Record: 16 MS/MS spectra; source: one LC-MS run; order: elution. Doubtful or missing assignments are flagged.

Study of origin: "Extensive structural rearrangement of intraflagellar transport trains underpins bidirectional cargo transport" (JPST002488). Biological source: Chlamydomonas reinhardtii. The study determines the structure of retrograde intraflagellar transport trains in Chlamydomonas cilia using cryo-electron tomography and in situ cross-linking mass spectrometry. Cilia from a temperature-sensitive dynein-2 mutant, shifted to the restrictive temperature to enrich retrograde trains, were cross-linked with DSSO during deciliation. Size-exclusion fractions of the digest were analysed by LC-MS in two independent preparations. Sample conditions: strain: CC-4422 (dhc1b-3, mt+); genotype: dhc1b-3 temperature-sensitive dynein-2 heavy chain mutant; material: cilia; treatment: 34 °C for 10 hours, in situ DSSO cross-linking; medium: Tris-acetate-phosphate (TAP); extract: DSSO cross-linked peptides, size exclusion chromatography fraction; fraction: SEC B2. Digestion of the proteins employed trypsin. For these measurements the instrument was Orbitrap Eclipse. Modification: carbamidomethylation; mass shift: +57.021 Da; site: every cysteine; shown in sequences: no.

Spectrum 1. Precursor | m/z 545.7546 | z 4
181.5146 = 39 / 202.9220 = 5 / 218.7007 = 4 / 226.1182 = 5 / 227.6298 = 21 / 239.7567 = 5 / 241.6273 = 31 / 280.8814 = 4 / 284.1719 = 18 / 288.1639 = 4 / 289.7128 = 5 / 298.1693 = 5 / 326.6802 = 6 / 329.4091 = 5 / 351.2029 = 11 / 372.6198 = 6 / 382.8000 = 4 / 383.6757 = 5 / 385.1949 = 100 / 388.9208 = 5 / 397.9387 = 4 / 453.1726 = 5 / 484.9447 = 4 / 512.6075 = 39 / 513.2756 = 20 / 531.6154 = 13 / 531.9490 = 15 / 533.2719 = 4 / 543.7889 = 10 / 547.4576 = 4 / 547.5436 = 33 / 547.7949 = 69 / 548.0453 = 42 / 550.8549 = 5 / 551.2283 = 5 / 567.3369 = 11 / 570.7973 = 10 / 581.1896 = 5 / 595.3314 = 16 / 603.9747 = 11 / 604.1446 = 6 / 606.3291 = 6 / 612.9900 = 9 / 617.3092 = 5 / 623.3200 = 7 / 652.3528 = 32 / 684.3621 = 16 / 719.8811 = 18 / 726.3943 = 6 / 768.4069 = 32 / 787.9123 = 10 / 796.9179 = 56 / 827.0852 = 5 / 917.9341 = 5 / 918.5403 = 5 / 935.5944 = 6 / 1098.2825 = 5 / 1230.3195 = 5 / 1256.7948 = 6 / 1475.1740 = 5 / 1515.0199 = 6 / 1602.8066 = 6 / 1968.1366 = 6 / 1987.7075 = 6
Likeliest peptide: unidentified

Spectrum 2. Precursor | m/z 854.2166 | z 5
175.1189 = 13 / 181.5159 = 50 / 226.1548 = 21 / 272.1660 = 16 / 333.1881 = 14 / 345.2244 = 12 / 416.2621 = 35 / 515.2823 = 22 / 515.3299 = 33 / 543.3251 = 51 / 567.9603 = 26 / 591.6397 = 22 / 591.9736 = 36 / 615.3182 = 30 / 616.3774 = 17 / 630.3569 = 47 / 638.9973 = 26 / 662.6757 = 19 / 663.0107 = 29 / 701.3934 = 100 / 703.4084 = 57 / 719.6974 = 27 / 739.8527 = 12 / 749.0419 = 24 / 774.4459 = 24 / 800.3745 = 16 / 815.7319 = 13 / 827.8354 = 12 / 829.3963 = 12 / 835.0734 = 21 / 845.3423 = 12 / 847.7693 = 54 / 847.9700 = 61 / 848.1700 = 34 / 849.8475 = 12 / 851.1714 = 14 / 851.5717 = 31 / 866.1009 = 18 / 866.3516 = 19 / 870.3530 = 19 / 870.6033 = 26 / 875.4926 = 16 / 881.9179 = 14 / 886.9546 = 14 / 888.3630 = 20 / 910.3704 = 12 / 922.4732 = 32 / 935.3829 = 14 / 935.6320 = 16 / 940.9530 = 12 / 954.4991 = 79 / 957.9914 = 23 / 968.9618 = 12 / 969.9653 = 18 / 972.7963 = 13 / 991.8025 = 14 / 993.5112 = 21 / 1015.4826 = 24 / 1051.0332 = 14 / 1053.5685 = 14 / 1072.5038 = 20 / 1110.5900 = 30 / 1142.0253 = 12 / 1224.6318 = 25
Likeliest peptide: no confident match
Some peaks fit a peptide that may have been co-isolated: KVTADPMDEDMPSPPARHEPM(ox)DHDM(ox)SDNESTASTVAVAR (5+), giving y1 175.1189, y3 345.2244, y4 416.2621, b5 515.2823, y5 515.3299, y6 616.3774, y7 703.4084, y8 774.4459, y9 875.4926

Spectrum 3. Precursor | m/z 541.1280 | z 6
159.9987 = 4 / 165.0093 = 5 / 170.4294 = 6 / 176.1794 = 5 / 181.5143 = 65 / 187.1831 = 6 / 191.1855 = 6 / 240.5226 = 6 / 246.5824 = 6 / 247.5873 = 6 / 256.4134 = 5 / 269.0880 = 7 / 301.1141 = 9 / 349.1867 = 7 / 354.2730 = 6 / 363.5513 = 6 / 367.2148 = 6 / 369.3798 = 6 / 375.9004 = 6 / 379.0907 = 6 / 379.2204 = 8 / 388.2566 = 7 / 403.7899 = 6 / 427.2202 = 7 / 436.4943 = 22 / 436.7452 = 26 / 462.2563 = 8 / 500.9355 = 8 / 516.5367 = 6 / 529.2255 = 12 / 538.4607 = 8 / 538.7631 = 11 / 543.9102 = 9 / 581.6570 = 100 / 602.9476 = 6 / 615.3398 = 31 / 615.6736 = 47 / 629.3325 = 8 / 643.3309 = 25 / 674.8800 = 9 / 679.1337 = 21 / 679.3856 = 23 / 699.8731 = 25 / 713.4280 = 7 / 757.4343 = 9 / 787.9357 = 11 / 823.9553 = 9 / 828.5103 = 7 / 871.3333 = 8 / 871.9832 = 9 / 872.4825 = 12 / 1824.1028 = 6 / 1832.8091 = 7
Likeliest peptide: VGDGAEPGVHVGPLITPAALDKVTAHVHDAVAK
Confidence in the match: low, 60%
Alternative assignments: none in contention
Matched peaks:
m/z 581.6570: y17³⁺
m/z 615.6736: y18³⁺ iso1
m/z 615.3398: y18³⁺
m/z 643.3309: b14²⁺
m/z 699.8731: b15²⁺
m/z 872.4825: y17²⁺ iso1
m/z 529.2255: b6
m/z 787.9357: y15²⁺
m/z 871.9832: y17²⁺
m/z 301.1141: GDGA internal
m/z 388.2566: y4

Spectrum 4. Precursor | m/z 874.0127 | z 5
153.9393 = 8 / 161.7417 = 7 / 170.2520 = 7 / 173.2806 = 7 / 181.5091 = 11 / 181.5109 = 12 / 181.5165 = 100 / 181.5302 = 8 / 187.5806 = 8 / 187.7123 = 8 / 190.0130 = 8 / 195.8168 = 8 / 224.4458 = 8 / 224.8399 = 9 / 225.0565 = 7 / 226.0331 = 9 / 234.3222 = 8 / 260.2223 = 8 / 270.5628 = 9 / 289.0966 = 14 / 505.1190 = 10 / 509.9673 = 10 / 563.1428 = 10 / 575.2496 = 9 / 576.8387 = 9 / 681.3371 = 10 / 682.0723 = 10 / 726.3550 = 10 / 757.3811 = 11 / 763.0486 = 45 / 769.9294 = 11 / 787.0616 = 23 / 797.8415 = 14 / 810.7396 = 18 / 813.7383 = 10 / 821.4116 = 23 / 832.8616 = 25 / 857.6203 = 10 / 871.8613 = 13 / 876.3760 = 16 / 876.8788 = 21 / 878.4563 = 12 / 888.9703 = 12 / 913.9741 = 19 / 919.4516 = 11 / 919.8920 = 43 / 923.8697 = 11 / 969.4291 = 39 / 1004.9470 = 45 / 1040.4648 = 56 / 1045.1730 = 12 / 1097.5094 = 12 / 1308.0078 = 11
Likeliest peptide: QCPANTYLPLRGQAAIASM(ox)NLAAVSSATPCRPCEDGTWSK
Confidence in the match: low, 60%
Alternative assignments: none in contention
Matched peaks:
m/z 1040.4648: y19²⁺
m/z 1004.9470: y18²⁺
m/z 919.8920: y16²⁺
m/z 969.4291: y17²⁺
m/z 832.8616: y14²⁺
m/z 821.4116: b15²⁺
m/z 876.8788: y15²⁺ iso1
m/z 876.3760: y15²⁺
m/z 289.0966: b2

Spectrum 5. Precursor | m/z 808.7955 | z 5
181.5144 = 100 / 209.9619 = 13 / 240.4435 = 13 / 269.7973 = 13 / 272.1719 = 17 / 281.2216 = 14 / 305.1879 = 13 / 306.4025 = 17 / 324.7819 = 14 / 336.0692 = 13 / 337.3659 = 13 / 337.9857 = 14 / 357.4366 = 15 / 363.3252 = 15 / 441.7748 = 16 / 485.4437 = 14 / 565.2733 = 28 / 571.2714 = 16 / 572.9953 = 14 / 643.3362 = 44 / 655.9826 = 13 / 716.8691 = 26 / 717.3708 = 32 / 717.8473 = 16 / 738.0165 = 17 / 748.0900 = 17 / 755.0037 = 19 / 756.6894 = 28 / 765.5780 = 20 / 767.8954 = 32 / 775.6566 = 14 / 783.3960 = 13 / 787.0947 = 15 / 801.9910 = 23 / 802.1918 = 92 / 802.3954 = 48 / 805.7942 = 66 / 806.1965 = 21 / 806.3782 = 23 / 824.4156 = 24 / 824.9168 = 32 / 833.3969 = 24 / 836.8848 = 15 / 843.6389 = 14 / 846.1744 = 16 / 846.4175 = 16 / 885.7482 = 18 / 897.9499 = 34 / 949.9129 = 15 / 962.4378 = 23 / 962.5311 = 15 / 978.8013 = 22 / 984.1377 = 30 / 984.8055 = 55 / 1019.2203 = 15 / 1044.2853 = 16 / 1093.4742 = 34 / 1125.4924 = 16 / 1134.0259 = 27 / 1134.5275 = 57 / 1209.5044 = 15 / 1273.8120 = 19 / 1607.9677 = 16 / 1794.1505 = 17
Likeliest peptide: unassigned

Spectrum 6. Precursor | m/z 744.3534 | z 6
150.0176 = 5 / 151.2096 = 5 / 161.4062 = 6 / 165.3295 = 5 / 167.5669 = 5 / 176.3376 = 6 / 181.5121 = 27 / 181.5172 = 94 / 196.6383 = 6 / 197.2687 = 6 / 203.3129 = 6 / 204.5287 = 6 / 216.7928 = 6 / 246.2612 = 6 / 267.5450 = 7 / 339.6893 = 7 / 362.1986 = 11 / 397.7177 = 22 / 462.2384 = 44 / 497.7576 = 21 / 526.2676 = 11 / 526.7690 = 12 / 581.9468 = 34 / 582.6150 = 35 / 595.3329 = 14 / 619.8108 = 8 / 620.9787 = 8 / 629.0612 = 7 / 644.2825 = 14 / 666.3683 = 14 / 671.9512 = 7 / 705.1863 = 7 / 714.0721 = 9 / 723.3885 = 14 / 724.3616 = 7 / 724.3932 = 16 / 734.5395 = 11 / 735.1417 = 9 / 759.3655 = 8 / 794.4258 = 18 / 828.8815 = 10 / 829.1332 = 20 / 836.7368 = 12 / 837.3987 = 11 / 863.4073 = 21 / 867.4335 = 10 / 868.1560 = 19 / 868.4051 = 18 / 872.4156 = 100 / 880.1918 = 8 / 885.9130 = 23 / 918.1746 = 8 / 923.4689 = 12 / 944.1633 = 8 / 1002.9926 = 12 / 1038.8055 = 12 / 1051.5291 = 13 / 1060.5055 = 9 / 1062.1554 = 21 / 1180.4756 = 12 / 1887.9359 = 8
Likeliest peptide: no confident match

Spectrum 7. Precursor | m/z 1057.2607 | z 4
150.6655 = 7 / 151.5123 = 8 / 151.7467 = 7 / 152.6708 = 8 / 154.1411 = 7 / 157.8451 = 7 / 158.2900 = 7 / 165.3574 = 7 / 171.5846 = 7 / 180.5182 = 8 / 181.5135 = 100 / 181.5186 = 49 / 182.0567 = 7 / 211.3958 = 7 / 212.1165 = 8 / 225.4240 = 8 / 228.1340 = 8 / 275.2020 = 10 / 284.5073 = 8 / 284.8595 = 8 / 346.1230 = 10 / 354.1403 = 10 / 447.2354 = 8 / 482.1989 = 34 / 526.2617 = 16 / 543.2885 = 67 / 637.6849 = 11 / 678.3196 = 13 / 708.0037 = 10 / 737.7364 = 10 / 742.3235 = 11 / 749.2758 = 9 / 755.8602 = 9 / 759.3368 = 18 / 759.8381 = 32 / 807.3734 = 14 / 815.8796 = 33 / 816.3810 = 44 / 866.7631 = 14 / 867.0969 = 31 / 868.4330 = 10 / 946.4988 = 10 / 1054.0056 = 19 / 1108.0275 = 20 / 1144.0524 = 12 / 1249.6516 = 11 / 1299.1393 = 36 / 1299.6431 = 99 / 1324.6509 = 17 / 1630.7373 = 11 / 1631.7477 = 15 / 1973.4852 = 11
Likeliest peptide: TDHQPVKESSYMNIPTIAFCDTDSPLTHVDVAIPANNK
Confidence in the match: low, 60%
Alternative assignments: none in contention
Matched peaks:
m/z 543.2885: y5
m/z 816.3810: b14²⁺ iso1
m/z 482.1989: b4
m/z 815.8796: b14²⁺
m/z 759.8381: b13²⁺ iso1
m/z 759.3368: b13²⁺
m/z 526.2617: y5-NH3
m/z 1631.7477: b14 iso1
m/z 807.3734: b14-NH3²⁺
m/z 678.3196: b6
m/z 1630.7373: b14
m/z 354.1403: b3

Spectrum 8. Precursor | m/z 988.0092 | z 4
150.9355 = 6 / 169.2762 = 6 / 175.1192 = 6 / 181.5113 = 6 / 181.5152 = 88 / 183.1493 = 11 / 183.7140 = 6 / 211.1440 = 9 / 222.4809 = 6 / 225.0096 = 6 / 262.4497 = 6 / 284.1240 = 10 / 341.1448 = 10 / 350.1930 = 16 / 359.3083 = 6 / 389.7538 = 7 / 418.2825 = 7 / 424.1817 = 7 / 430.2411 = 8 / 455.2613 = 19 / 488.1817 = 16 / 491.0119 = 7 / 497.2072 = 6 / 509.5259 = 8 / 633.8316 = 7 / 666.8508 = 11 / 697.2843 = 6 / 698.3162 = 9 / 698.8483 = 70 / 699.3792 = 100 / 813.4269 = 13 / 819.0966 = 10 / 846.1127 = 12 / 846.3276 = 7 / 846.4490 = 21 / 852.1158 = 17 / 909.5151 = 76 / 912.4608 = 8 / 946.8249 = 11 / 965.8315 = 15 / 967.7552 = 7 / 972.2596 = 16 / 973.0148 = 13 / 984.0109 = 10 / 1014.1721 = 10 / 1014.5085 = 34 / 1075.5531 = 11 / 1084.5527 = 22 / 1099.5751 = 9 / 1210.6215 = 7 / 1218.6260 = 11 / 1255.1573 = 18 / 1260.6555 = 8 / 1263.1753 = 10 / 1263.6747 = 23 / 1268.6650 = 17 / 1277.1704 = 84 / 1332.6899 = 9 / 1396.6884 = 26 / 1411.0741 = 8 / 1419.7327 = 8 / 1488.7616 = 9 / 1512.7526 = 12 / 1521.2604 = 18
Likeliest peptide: not identified

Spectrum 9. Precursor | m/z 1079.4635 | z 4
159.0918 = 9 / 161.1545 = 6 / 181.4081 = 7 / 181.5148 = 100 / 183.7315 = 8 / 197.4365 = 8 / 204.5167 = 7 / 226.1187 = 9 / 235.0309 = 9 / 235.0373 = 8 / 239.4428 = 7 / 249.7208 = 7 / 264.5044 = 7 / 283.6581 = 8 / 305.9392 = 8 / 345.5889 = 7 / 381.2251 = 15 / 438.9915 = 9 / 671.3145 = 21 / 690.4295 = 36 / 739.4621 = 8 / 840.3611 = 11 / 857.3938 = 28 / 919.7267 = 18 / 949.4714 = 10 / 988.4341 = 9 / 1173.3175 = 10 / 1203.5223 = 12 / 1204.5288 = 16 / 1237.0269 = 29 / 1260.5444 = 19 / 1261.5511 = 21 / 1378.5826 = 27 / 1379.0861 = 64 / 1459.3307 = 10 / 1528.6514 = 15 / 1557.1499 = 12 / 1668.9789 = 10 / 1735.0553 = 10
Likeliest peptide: HVETGFWMSGAGPAMPADPNDDMDDDQEMQWYPIVHPK
Confidence in the match: low, 60%
Alternative assignments: none in contention
Matched peaks:
m/z 1379.0861: y23²⁺ iso1
m/z 690.4295: y6
m/z 1237.0269: y20²⁺
m/z 857.3938: b7
m/z 1378.5826: y23²⁺
m/z 1261.5511: b12 iso1
m/z 671.3145: b6
m/z 1260.5444: b12
m/z 1204.5288: b11 iso1
m/z 381.2251: y3
m/z 1203.5223: b11
m/z 988.4341: b8
m/z 159.0918: imm. W
m/z 226.1187: AGP internal

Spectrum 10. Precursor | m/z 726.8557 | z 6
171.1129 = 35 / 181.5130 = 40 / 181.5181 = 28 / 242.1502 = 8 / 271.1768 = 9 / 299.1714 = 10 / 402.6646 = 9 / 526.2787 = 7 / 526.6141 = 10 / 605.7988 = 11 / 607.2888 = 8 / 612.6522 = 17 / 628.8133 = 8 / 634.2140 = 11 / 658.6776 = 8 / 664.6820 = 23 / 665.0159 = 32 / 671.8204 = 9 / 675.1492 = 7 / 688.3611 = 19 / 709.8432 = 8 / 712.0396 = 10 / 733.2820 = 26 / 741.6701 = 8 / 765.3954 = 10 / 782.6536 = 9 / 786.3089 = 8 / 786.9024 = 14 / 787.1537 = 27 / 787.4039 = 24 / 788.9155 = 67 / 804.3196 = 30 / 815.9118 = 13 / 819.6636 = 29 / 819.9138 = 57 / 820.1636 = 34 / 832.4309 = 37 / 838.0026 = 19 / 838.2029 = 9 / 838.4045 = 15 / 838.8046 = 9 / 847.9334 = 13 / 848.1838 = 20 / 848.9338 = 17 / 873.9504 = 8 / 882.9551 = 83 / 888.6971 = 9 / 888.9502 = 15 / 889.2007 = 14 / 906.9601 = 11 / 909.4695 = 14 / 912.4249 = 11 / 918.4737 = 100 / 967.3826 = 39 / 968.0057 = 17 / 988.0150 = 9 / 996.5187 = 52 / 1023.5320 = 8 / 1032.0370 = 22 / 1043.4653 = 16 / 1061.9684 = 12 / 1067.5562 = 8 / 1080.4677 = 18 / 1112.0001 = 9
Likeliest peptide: no reliable match

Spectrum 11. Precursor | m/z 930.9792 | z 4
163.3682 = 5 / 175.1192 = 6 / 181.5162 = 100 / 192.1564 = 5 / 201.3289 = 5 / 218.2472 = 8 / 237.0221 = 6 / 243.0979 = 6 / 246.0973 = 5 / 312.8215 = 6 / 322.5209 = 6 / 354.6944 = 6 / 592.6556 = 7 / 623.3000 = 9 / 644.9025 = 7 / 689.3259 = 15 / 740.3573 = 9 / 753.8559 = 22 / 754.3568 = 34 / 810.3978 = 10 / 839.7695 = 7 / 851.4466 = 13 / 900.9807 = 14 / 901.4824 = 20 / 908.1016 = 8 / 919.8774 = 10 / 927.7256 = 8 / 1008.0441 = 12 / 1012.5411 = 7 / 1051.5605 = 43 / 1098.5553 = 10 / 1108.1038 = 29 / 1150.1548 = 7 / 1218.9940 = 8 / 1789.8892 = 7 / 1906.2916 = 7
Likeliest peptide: SYSHITPLAQM(ox)NFISTLVNIM(ox)EGVLKPENLSNK
Confidence in the match: high, 90%
Alternative assignments: none in contention
Matched peaks:
m/z 1051.5605: y19²⁺
m/z 754.3568: b13²⁺ iso1
m/z 1108.1038: y20²⁺
m/z 753.8559: b13²⁺
m/z 901.4824: y16²⁺ iso1
m/z 689.3259: b6
m/z 900.9807: y16²⁺
m/z 851.4466: y15²⁺
m/z 1008.0441: y18²⁺
m/z 810.3978: b14²⁺
m/z 1098.5553: b10
m/z 623.3000: b11²⁺

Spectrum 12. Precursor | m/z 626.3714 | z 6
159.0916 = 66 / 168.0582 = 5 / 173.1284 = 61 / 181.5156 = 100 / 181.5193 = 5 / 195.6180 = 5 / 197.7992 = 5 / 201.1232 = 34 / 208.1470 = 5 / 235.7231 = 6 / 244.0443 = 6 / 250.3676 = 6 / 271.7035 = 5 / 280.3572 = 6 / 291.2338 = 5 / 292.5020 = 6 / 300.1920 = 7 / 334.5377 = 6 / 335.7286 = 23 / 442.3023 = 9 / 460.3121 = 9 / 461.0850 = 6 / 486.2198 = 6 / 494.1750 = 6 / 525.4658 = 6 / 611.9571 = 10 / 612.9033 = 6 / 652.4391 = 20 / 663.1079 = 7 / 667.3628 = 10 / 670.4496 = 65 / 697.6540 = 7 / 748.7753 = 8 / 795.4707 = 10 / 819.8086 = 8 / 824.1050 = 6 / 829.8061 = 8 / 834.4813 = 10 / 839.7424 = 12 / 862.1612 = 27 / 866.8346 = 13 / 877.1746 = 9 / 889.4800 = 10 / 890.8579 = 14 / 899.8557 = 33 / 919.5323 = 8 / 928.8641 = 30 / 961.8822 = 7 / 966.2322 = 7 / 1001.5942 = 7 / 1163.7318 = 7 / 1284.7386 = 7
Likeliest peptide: TVVVDDRIPVDLFGRPLLVNARPIQLWPLLLSK
Confidence in the match: low, 60%
Alternative assignments: none in contention
Matched peaks:
m/z 159.0916: imm. W
m/z 670.4496: y6
m/z 173.1284: a2
m/z 201.1232: b2
m/z 928.8641: b25³⁺
m/z 335.7286: y6²⁺
m/z 652.4391: y6-H2O
m/z 442.3023: y4-H2O
m/z 460.3121: y4
m/z 300.1920: b3

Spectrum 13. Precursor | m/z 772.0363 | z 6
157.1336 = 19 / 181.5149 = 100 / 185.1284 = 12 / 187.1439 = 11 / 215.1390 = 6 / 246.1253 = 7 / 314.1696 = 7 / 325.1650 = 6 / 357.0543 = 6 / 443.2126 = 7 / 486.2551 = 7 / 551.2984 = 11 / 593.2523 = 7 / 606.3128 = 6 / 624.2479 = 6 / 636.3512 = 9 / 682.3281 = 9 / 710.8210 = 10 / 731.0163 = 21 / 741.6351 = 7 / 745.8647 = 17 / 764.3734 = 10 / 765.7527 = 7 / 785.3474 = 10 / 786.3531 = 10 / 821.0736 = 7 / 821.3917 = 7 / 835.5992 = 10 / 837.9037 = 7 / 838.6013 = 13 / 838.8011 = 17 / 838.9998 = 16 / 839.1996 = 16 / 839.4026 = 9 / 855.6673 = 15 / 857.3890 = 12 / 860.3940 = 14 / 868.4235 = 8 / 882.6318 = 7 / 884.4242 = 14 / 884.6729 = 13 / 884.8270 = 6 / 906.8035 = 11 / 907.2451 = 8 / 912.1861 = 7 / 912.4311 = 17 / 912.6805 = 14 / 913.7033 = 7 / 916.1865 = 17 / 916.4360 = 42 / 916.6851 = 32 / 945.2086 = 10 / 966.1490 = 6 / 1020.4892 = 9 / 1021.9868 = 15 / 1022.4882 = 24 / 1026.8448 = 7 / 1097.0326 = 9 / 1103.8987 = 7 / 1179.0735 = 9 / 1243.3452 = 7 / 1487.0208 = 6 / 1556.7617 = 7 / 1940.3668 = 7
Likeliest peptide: no confident match

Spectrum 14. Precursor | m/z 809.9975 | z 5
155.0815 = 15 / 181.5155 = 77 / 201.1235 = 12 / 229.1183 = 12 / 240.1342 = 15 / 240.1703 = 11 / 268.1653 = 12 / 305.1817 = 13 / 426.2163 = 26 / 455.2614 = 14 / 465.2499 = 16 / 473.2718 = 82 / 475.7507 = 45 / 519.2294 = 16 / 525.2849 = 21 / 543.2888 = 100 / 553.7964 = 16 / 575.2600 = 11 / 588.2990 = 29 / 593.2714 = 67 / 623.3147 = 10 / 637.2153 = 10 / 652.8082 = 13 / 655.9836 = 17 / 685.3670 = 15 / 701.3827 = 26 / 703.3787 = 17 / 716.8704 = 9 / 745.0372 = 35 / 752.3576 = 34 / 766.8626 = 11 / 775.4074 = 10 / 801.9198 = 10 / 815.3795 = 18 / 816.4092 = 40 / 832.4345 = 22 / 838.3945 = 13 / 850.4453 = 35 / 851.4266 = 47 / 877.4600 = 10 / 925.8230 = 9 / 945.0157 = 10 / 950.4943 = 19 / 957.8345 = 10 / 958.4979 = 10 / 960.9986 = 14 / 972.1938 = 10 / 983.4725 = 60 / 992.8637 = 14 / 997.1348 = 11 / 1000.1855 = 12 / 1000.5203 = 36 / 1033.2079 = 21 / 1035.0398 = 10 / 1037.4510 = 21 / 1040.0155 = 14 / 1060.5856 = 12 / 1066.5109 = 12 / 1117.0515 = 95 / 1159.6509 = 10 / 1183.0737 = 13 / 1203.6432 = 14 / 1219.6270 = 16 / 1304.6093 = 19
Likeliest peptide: ASVGAGFLFPLVGSMMTM(ox)PGLPTRPCFYDIDIDPATGK
Confidence in the match: very low, 35%
Alternative assignments: ASVGAGFLFPLVGSMM(ox)TMPGLPTRPCFYDIDIDPATGK (very low, 30%); ASVGAGFLFPLVGSM(ox)MTMPGLPTRPCFYDIDIDPATGK (very low, 25%)
Matched peaks for the first candidate:
m/z 1117.0515: y20²⁺
m/z 473.2718: y5
m/z 983.4725: y17²⁺
m/z 816.4092: y8
m/z 745.0372: y20³⁺
m/z 850.4453: b9
m/z 588.2990: y6
m/z 701.3827: y7
m/z 832.4345: b9-H2O
m/z 655.9836: y17³⁺
m/z 703.3787: b8
m/z 465.2499: y9²⁺
m/z 240.1342: b3-H2O
m/z 685.3670: b8-H2O
m/z 455.2614: y5-H2O
m/z 1040.0155: y18²⁺
m/z 305.1817: y3
m/z 1060.5856: b11
m/z 268.1653: PGL internal
m/z 1159.6509: b12

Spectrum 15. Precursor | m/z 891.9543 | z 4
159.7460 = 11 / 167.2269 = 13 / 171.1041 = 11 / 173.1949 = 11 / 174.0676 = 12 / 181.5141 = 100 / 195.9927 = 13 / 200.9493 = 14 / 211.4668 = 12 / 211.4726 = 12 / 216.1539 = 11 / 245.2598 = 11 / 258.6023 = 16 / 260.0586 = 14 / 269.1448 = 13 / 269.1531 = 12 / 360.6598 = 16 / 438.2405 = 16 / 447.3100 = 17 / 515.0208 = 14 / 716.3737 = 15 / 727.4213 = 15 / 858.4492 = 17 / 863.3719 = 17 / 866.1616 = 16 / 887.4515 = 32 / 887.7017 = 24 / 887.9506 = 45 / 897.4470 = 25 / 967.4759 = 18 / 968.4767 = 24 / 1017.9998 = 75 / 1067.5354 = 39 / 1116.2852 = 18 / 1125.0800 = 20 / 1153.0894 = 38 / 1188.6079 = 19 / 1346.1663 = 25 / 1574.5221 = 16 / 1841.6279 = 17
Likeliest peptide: QGPPREPLPMASGLVTNTLDDLMAELGMLRGER
Confidence in the match: low, 60%
Alternative assignments: none in contention
Matched peaks:
m/z 1017.9998: y18²⁺
m/z 887.9506: parent-NH3⁴⁺ iso1
m/z 1067.5354: y19²⁺
m/z 887.4515: parent-H2O⁴⁺
m/z 897.4470: y25³⁺
m/z 887.7017: parent-NH3⁴⁺
m/z 967.4759: y17²⁺
m/z 858.4492: b8-NH3
m/z 438.2405: b8²⁺
m/z 716.3737: b14²⁺

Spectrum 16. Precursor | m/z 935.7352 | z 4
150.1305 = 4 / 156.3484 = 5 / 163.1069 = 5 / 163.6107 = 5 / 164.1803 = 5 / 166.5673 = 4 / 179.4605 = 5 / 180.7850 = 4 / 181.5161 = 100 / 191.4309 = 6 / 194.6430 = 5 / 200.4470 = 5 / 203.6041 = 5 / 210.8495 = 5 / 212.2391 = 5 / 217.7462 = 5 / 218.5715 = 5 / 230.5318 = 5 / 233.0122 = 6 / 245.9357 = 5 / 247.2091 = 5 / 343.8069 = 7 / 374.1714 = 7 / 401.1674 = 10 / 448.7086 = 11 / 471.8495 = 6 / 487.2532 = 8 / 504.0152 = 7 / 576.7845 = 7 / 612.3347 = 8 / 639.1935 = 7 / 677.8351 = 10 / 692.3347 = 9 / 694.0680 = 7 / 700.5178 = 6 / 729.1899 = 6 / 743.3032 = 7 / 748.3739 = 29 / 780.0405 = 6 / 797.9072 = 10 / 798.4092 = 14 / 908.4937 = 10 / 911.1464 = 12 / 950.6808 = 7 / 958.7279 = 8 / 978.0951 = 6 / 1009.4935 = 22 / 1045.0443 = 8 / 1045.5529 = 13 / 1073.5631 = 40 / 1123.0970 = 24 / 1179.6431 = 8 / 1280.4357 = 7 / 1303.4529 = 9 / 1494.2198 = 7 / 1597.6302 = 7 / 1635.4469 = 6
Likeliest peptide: DTTTPKHDIPEFLVGCLVAFLYHLTMKPAAPEK
Confidence in the match: high, 90%
Alternative assignments: none in contention
Matched peaks:
m/z 1073.5631: y19²⁺
m/z 748.3739: b13²⁺
m/z 1123.0970: y20²⁺
m/z 1009.4935: b9
m/z 798.4092: b14²⁺ iso1
m/z 1045.5529: y18²⁺ iso1
m/z 911.1464: y24³⁺
m/z 448.7086: b8²⁺
m/z 401.1674: b4-H2O
m/z 797.9072: b14²⁺
m/z 908.4937: y16²⁺
m/z 612.3347: y6
m/z 487.2532: IPEF internal
m/z 1045.0443: y18²⁺
m/z 1179.6431: y21²⁺
m/z 374.1714: PEF internal